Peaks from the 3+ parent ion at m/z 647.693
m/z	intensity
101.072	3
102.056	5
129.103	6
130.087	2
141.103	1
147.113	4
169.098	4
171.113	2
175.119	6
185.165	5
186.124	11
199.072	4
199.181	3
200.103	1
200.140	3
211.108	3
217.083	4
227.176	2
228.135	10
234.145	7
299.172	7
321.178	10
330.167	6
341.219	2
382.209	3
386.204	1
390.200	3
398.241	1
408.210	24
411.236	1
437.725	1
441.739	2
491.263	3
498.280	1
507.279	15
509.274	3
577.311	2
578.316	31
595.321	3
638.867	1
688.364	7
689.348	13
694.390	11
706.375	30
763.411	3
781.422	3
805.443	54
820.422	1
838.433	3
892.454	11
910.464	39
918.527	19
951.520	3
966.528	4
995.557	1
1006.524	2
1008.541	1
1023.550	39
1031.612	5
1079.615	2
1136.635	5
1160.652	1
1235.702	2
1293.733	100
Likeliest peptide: K(+57.02)PAGPSVSELIVQAVSSSK (prob. 0.55); alternatively (+57.02)-KPAGPSVSELIVQAVSSSK (prob. 0.35)
Too few site-determining ions to place the modification firmly.
Peak labels, taking the likeliest candidate: 101.072: imm. Q; 102.056: imm. E; 129.103: y1-H2O; 130.087: y1-NH3; 147.113: y1; 169.098: b3-NH3 2+; 171.113: int. AV; 199.072: int. SE-H2O; 199.181: int. LI-CO; 200.103: int. QA; 200.140: int. VQ-CO; 217.083: int. SE; 227.176: int. LI; 228.135: int. VQ; 234.145: y2; 299.172: int. VQA; 321.178: y3; 330.167: int. SEL; 341.219: int. IVQ; 382.209: b8-H2O 2+; 386.204: int. QAVS; 390.200: y4-H2O; 398.241: int. VQAV; 408.210: y4; 411.236: b4; 491.263: b5-NH3; 507.279: y5; 509.274: int. PAGPSV; 577.311: b6-H2O; 578.316: y6; 595.321: b6; 688.364: y7-H2O; 689.348: y7-NH3; 694.390: b7; 706.375: y7; 763.411: b8-H2O; 781.422: b8; 805.443: y8; 892.454: b9-H2O; 910.464: b9; 918.527: y9; 995.557: a10; 1006.524: b10-NH3; 1023.550: b10; 1031.612: y10; 1136.635: b11; 1160.652: y11; 1235.702: b12

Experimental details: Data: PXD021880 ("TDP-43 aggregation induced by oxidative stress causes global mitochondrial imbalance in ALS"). The sample analysed here came from Mus musculus. The digestion used trypsin. Instrument: Q Exactive HF. Fragment peaks have been charge-reduced to 1+ wherever their charge could be determined.